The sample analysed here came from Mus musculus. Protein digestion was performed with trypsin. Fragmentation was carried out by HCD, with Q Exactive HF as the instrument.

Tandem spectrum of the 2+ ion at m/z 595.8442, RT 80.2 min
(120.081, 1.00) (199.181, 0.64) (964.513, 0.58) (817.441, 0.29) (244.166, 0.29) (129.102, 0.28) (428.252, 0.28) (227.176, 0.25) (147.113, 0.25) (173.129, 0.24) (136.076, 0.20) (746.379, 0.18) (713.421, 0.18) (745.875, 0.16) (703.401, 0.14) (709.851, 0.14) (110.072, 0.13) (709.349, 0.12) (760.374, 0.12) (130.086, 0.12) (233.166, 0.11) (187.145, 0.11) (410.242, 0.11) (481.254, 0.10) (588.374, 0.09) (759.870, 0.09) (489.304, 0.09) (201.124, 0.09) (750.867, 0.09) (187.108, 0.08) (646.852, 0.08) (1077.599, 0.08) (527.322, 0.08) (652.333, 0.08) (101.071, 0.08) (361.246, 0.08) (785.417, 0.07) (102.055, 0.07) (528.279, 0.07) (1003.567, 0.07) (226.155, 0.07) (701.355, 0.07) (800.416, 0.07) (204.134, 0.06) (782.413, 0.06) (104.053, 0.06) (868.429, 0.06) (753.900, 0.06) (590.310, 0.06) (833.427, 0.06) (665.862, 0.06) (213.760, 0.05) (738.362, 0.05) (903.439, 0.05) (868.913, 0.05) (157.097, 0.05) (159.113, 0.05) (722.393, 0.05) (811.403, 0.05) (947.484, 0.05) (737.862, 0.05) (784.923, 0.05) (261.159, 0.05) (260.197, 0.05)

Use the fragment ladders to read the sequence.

Converting the precursor at m/z 595.8442 (2+) to neutral mass gives 1189.674 Da.

y series, C-terminal end first, starting from the mass of water plus a proton (19.018):
y1 147.113: +128.095 = K
y2 260.197: +113.084 = L/I
y3 361.246: +101.049 = T
y4 489.304: +128.058 = Q
y5 588.374: +99.070 = V
y6 703.401: +115.027 = D
y7 817.441: +114.040 = N
y8 964.513: +147.072 = F
y9 1077.599: +113.086 = L/I
From: last y ion; to: whole peptide (MH+); difference: 113.08 = L/I

The spectrum matches LLFNDVQTLK, whose calculated mass is 1189.671 Da. These steps cannot tell L from I.

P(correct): 99%
Identified fragments: 101.07 [immonium Q], 120.08 [immonium F], 129.10 [y1-H2O], 130.09 [y1-NH3], 147.11 [y1], 199.18 [a2], 227.18 [b2], 233.17 [internal LF-CO], 260.20 [y2], 261.16 [internal LF], 361.25 [y3], 489.30 [y4], 588.37 [y5], 703.40 [y6], 800.42 [y7-NH3], 817.44 [y7], 947.48 [y8-NH3], 964.51 [y8], 1077.60 [y9]